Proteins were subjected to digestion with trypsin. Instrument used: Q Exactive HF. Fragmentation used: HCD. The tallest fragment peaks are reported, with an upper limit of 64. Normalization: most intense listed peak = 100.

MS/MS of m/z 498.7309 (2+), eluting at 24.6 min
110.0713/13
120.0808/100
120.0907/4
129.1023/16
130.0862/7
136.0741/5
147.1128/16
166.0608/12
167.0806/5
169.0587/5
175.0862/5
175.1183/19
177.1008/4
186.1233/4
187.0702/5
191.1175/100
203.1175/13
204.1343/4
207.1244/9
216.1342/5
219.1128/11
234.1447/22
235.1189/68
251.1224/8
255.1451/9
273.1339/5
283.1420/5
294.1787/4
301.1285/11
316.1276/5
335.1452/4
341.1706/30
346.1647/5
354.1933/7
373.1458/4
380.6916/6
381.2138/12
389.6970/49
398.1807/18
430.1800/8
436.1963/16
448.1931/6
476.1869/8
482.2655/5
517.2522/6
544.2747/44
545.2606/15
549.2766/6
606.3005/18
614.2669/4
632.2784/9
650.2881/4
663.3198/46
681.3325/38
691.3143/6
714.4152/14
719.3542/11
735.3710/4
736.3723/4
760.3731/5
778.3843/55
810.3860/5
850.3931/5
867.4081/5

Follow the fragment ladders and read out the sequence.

The neutral mass of the precursor (m/z 498.7309, 2+) is 995.447 Da.

y ladder from the C-terminus, baseline water + proton = 19.018:
y1 175.1183: +156.1005 = R
y2 335.1452: +160.0269 = C(+57.02)
y3 436.1963: +101.0511 = T
y4 549.2766: +113.0803 = L/I
y5 606.3005: +57.0239 = G
y6 663.3198: +57.0193 = G
y7 810.3860: +147.0662 = F
y8 867.4081: +57.0221 = G
Beyond the last y ion, up to the whole peptide (MH+): 129.05 = E

The assignment is EGFGGLTC(cam)R, and calculation gives its mass as 995.449 Da. The ladders do not distinguish L from I.

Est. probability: 0.99
Interpreted peaks:
| m/z | ion |
|---|---|
| 175.1183 | y1 +R |
| 335.1452 | y2 +C(cam) |
| 436.1963 | y3 +T |
| 549.2766 | y4 +L |
| 606.3005 | y5 +G |
| 663.3198 | y6 +G |
| 810.3860 | y7 +F |
| 867.4081 | y8 +G |
| 187.0702 | b2 +EG |
| 169.0587 | b2-H2O |
| 316.1276 | b3-H2O |
| 373.1458 | b4-H2O |
| 120.0808 | imm(F) |